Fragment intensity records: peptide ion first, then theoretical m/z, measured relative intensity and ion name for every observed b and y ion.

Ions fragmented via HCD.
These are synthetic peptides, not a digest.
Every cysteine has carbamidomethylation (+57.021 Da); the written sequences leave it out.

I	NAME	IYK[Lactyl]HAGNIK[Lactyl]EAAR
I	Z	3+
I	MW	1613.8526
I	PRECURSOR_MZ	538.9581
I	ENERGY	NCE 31
ProductMz  Intensity  assignment
175.119  38  y1
223.622  1  y4++
246.156  12  y2
277.155  6  b2
307.668  2  b4++
317.193  41  y3
323.680  14  y5++
343.187  4  b5++
380.222  8  y6++
428.719  18  b7++
446.236  100  y4
465.754  2  y8++
477.271  6  b3
569.802  36  y10++
614.330  8  b4
646.352  83  y5
649.841  1  b10++
669.860  29  y11++
685.359  8  b11++
685.367  8  b5
720.878  2  b12++
742.388  9  b6
751.392  33  y12++
759.436  14  y6
856.431  35  b7
873.479  9  y7
930.500  19  y8
969.515  18  b8
1001.537  31  y9
1138.596  10  y10
1169.631  2  b9
1298.674  1  b10

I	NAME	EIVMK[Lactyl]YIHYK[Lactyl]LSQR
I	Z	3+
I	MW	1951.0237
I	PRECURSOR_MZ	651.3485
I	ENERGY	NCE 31
ProductMz  Intensity  assignment
175.119  32  y1
243.134  63  b2
303.178  9  y2
342.202  11  b3
390.210  30  y3
433.740  8  y6++
475.257  2  b7++
502.270  67  y7++
503.294  35  y4
558.812  17  y8++
640.343  29  y9++
703.410  29  y5
740.401  100  y10++
805.922  81  y11++
836.422  4  b6
855.456  56  y12++
866.473  59  y6
1003.532  79  y7
1116.616  24  y8
1279.679  13  y9
1479.795  1  y10

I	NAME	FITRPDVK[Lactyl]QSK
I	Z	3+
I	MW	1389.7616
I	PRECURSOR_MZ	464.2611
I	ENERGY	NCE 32
ProductMz  Intensity  assignment
147.113  7  y1
234.145  9  y2
259.658  1  b4++
261.160  5  b2
281.663  1  y4++
331.198  1  y5++
362.203  3  y3
362.207  3  b3
365.698  1  b6++
415.232  3  b7++
437.237  2  y7++
515.288  3  y8++
515.290  3  b8++
518.309  1  b4
562.320  2  y4
565.812  100  y9++
579.319  1  b9++
615.361  1  b5
622.354  31  y10++
661.388  4  y5
730.388  1  b6
776.415  1  y6
829.457  1  b7
873.468  6  y7
1029.569  1  y8
1029.573  1  b8

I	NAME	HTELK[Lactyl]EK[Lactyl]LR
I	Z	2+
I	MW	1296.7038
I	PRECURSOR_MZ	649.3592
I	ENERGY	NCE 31
ProductMz  Intensity  assignment
175.119  43  y1
239.114  100  b2
288.203  11  y2
368.156  13  b3
409.243  2  y5++
465.785  9  y6++
481.241  4  b4
488.319  20  y3
505.761  1  b7++
580.830  4  y8++
617.362  33  y4
681.357  9  b5
810.399  6  b6
817.478  23  y5
930.562  43  y6
1010.515  1  b7
1059.604  90  y7
1123.599  2  b8
1160.652  85  y8

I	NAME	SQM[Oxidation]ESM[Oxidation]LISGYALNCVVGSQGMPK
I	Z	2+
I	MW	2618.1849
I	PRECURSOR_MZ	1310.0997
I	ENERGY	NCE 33
ProductMz  Intensity  assignment
147.113  11  y1
216.098  24  b2
244.166  91  y2
363.133  13  b3
432.228  20  y4
492.176  18  b4
560.286  16  y5
579.208  10  b5
647.318  22  y6
704.340  100  y7
726.243  16  b6
803.408  47  y8
839.327  18  b7
902.476  18  y9
952.411  9  b8